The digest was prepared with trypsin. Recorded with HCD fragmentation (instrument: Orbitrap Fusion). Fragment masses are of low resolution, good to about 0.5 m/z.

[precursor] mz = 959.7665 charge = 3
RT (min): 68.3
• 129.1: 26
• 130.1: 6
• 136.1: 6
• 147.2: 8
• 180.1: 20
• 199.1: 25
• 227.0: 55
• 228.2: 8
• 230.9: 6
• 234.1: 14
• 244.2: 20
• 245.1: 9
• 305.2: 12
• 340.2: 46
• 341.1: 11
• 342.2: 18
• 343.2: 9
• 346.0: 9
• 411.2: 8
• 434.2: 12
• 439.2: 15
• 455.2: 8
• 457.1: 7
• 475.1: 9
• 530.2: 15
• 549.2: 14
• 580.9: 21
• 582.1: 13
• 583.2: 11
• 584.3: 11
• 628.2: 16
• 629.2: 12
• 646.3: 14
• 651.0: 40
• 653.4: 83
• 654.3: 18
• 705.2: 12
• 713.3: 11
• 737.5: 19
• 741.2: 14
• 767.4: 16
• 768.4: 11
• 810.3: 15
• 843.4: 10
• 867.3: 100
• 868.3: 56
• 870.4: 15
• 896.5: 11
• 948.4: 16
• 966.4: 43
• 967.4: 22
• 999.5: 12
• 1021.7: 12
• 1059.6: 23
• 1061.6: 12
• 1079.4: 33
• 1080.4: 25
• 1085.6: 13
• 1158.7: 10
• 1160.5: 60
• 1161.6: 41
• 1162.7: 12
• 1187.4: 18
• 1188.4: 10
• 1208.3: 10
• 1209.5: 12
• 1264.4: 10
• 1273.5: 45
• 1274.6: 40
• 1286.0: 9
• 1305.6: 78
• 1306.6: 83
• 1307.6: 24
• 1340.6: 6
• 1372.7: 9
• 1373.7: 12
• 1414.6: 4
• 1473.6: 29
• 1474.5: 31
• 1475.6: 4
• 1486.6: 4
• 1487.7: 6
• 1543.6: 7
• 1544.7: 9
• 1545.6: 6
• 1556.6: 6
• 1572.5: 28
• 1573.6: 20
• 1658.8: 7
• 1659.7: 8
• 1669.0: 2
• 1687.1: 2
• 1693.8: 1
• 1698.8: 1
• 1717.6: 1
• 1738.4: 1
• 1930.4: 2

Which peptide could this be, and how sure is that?
  ASKPEDIEEEDDDVPELVGNFDEASK 99%

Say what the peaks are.
129.1,y1-H2O
147.2,y1
234.1,y2
305.2,y3
434.2,y4
549.2,y5
628.2,b6
653.4,y12^2+
713.3,a7
737.5,b13^2+
741.2,b7
810.3,y7
867.3,y8
868.3,y8 isotope
870.4,b8
948.4,y9-H2O
966.4,y9
967.4,y9 isotope
999.5,b9
1079.4,y10
1080.4,y10 isotope
1305.6,y12
1473.6,b13
1474.5,b13 isotope
1572.5,b14
1573.6,b14 isotope

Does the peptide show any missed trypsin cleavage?
No missed cleavages.

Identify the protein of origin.
Transcription factor BTF3 homolog 4 (btf3l4, Q4KLF5), residues 129 to 154.